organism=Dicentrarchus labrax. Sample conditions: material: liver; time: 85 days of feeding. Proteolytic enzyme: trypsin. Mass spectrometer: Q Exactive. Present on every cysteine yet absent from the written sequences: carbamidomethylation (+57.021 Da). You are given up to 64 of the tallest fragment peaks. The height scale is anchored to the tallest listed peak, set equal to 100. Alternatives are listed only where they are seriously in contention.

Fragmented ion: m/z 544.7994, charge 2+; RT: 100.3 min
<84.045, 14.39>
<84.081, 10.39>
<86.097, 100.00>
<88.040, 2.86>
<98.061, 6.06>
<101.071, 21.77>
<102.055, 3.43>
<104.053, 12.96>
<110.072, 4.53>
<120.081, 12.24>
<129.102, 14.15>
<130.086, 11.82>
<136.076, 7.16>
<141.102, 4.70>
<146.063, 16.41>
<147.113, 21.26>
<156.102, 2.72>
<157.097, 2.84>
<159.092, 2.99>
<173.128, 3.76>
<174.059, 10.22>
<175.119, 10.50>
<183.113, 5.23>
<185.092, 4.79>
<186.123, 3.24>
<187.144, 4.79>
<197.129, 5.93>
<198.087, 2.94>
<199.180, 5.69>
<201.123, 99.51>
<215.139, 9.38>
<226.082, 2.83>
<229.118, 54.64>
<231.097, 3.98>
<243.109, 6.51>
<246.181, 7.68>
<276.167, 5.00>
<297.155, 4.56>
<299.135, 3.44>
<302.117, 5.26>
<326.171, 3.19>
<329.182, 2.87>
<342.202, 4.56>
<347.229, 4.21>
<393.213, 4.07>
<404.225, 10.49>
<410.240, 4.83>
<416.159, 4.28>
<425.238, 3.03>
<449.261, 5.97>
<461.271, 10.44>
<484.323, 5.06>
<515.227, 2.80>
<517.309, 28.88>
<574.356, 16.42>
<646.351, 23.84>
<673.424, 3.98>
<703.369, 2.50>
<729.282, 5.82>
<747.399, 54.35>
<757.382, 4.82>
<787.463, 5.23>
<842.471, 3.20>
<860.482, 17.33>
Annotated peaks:
ion	m/z
y1	175.12
y2	276.17
y3	404.23
y4	517.31
y5	646.35
y6	747.40
y7	860.48
b2	229.12
b3	342.20
y7-18	842.47
b4-18	425.24
a1	88.04
a2	201.12
LT-28 internal	187.14
LT-18 internal	197.13
LT internal	215.14
TE internal	231.10
Imm-E-18	84.05
Imm-L/I	86.10
Imm-Q	101.07
Imm-E	102.06
Peptide: DLLTELQTR
Confidence: 0.99
Alternative assignments: none found
Mods: none
Chemical formula: C46H81N13O17
Theoretical neutral mass: 1087.5873 Da
Precursor mass error: -2.8 ppm
Share of listed intensity explained: 63%
Cleavages seen: 7 of 8
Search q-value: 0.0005
Taxon: Dicentrarchus labrax
Neutral mass: 1087.584 Da
Order not fixed by the main ion series: D1-L2